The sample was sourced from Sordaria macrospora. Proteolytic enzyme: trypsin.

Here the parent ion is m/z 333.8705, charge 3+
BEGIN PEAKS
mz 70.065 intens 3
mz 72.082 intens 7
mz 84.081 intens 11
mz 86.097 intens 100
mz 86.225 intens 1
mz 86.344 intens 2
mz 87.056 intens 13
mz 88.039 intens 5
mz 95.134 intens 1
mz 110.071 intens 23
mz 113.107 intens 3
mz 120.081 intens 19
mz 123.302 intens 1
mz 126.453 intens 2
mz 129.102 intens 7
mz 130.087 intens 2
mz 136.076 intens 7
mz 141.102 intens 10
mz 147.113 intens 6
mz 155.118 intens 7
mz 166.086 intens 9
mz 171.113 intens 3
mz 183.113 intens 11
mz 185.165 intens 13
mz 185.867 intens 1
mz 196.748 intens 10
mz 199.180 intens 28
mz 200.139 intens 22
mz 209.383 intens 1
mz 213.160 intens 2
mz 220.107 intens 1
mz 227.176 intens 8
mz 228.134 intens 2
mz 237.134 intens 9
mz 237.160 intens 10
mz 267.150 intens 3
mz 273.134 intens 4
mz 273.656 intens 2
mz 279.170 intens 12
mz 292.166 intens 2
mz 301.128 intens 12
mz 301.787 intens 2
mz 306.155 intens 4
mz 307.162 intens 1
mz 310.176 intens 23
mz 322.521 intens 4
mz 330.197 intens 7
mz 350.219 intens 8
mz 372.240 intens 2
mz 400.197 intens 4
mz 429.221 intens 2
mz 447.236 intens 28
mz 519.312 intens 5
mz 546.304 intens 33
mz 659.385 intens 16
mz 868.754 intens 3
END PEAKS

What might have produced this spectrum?
NLLLVHYK
Estimated probability: 0.99

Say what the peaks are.
72.082	imm(V)
84.081	imm(K-NH3)
86.097	imm(L/I)
87.056	a1
110.071	imm(H)
129.102	y1-H2O
130.087	y1-NH3
136.076	imm(Y)
147.113	y1
185.165	int(LV-CO)
199.180	int(LL-CO)
200.139	a2
213.160	int(LV)
227.176	int(LL)
228.134	b2
237.134	int(VH)
273.134	int(HY-CO)
273.656	y4^2
292.166	y2-H2O
301.128	int(HY)
310.176	y2
330.197	y5^2
350.219	int(LVH)
400.197	int(VHY)
429.221	y3-H2O
447.236	y3
546.304	y4
659.385	y5